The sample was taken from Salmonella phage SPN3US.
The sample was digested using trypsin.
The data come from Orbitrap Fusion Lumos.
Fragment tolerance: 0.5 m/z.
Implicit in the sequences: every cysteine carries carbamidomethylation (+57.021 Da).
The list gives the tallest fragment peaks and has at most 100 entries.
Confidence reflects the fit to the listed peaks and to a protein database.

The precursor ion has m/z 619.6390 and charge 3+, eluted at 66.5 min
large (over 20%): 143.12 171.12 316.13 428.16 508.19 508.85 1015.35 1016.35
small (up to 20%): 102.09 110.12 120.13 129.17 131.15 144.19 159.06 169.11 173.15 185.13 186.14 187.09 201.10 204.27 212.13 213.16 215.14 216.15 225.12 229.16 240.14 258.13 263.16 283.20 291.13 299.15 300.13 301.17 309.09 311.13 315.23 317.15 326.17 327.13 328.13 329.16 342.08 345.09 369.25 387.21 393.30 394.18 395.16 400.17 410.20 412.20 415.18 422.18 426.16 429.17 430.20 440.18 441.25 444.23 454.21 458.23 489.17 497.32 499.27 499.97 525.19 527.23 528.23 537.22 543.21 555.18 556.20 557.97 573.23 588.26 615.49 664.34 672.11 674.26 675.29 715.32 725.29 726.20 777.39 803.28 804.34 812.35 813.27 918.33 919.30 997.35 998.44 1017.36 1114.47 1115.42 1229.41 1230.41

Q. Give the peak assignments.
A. 291.13 = y3; 527.23 = y5; 674.26 = y6; 803.28 = y7; 918.33 = y8; 1015.35 = y9; 508.19 = y9++; 1114.47 = y10; 171.12 = b2; 300.13 = b3; 187.09 = y2-NH3; 725.29 = b8-H2O; 143.12 = a2; 428.16 = y4 or b5; 528.23 = y5 M+1; 804.34 = y7 M+1; 919.30 = y8 M+1; 1016.35 = y9 M+1

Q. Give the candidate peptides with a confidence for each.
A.
#1 GIEGASLDVPDEFVHSGK (confidence 0.99)

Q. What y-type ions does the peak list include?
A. y3, y5, y6, y7, y8, y9 and y10.

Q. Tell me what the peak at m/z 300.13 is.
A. At m/z 300.13: b3, corresponding to the first 3 residues (GIE), charge 1+.

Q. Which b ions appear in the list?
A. b2 and b3.